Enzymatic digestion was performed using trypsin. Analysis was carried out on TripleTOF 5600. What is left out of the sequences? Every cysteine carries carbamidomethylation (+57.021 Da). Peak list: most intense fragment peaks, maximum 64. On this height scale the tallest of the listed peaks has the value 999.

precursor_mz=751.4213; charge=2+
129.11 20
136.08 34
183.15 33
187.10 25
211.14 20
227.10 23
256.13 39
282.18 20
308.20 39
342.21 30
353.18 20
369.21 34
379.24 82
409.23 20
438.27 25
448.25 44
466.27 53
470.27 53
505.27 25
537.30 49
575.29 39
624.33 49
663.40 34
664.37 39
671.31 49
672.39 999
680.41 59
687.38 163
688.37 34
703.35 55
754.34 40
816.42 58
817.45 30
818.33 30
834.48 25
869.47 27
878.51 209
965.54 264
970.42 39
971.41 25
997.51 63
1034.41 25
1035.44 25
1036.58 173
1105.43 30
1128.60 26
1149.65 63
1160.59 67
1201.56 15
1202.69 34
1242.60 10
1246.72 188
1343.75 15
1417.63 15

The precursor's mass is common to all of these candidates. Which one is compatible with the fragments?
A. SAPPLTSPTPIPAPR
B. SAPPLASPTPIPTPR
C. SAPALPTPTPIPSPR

Answer: B
Totals of matched b and y ions: 8 for A, 14 for B and 6 for C.

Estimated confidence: 99%
Peak labels: 211.14 PL internal, 256.13 b(3)+, 282.18 PLA internal, 308.20 PPL internal, 353.18 b(4)+, 369.21 PLAS internal, 438.27 a(5)+, 448.25 b(5)-H2O+, 466.27 b(5)+, 470.27 y(4)+, 537.30 b(6)+, 624.33 b(7)+, 672.39 y(13)++, 680.41 y(6)+, 878.51 y(8)+, 965.54 y(9)+, 1036.58 y(10)+, 1149.65 y(11)+, 1246.72 y(12)+, 1343.75 y(13)+